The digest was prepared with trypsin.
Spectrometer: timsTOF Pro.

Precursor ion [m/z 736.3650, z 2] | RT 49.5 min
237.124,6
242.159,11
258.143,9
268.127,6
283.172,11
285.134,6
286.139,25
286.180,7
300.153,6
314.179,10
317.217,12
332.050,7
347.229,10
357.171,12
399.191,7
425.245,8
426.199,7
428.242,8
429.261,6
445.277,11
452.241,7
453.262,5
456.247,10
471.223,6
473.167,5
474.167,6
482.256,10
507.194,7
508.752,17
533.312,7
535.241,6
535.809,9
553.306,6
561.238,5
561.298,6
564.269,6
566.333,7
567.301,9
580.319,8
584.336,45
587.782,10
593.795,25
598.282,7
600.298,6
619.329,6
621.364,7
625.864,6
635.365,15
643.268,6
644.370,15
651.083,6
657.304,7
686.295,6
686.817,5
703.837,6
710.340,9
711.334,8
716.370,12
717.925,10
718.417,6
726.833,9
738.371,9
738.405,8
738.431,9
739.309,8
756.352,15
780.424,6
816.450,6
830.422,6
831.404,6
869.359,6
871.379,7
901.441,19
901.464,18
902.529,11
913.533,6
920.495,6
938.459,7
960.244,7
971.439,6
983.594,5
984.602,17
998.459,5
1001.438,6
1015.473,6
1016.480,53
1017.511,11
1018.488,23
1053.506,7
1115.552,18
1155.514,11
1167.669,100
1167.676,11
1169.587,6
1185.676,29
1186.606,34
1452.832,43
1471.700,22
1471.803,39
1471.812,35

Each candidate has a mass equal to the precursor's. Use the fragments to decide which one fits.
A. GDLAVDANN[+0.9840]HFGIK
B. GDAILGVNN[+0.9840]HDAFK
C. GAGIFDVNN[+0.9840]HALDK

A, namely GDLAVDANN[+0.9840]HFGIK. b and y ions matched to peaks: 15 for A, 2 for B and 0 for C.

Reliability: secure
What each peak is:
* 258.143 = a3
* 268.127 = b3-H2O
* 286.139 = b3
* 300.153 = int DLA
* 317.217 = y3
* 357.171 = b4
* 456.247 = b5
* 508.752 = y9 2+
* 593.795 = y11 2+
* 716.370 = y6
* 756.352 = b8
* 830.422 = y7
* 871.379 = b9
* 901.441 = y8
* 998.459 = y9-H2O
* 1016.480 = y9
* 1115.552 = y10
* 1155.514 = b11
* 1186.606 = y11